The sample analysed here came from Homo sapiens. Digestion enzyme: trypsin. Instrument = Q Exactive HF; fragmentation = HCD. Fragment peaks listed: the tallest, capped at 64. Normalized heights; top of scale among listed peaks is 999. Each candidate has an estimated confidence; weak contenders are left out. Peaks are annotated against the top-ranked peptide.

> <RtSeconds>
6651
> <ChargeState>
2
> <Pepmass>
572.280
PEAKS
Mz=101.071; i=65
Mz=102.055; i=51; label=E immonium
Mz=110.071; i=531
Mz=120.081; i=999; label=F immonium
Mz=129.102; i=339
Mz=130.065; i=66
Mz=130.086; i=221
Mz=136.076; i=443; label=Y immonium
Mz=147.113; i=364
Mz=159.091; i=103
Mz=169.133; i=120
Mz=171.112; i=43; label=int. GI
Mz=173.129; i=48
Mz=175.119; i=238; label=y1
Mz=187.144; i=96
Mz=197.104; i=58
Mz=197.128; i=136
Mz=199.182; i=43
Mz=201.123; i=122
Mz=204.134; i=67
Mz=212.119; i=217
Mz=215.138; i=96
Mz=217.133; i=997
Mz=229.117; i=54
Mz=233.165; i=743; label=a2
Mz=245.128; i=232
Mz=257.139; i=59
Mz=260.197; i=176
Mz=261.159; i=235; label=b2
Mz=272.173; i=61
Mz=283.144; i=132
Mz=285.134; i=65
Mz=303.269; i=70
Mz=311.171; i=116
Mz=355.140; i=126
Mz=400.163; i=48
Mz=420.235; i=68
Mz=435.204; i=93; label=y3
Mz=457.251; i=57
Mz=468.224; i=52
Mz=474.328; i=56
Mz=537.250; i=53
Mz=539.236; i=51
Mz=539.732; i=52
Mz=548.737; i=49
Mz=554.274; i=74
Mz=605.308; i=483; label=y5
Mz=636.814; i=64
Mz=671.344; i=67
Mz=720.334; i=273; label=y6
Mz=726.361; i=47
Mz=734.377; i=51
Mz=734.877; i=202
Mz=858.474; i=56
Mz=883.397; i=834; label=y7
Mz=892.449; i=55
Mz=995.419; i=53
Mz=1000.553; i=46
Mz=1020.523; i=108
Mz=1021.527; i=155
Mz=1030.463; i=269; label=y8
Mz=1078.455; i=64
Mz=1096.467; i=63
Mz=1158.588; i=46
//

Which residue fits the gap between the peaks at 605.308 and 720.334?
Between the peaks lies a gap of 115.026, matching aspartate (D), for which the residue mass is 115.027.

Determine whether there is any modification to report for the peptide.
None.

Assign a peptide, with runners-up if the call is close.
IFYDGIMER
Probability: 0.99
Other possibilities: none close

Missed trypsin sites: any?
Count: 0.